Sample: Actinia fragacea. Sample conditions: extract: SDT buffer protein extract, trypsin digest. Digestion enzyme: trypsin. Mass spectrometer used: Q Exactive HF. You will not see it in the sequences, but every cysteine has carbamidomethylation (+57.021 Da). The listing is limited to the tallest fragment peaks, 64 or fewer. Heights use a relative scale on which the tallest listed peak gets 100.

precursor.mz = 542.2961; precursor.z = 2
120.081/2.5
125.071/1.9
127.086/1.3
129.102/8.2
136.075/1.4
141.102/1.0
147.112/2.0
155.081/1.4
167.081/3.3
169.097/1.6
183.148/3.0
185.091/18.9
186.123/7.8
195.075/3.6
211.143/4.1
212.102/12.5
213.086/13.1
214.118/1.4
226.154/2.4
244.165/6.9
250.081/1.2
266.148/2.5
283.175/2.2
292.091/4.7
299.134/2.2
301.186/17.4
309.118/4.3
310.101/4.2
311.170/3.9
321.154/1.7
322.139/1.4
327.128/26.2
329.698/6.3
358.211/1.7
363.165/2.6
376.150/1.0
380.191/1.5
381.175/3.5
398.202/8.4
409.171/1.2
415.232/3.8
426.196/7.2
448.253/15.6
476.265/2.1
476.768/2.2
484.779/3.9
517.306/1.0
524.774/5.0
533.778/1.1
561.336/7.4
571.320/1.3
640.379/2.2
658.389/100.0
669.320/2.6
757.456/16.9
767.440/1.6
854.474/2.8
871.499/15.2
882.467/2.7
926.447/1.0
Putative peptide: DPNVPLFGPK (prob. 99%)
Elemental formula: C51H78N12O14
Precursor mass error: +1.5 ppm
Protein: Myophilin-like isoform X1 (LOC116302598, A0A6P8IMJ4)
Precursor neutral mass: 1082.578 Da
Stretches of unproven order: none
Ion assignments: 120.081 Imm-F, 127.086 int GP-CO, 129.102 y1-H2O, 147.112 y1, 155.081 int GP, 183.148 int PL-CO, 185.091 a2, 186.123 int NV-CO, 195.075 b2-H2O, 211.143 int PL, 212.102 int PN, 213.086 b2, 214.118 int NV, 226.154 y2-H2O, 244.165 y2, 283.175 y3-H2O, 299.134 a3, 301.186 y3, 309.118 b3-H2O, 310.101 b3-NH3, 311.170 int PNV, 327.128 b3, 329.698 y6++, 358.211 int PLF, 398.202 a4, 409.171 b4-NH3, 415.232 int PLFG, 426.196 b4, 448.253 y4, 476.265 y9-NH3++, 476.768 y9-NH3++ M+1, 484.779 y9++, 533.778 precursor-NH3++, 561.336 y5, 658.389 y6, 757.456 y7, 854.474 y8-NH3, 871.499 y8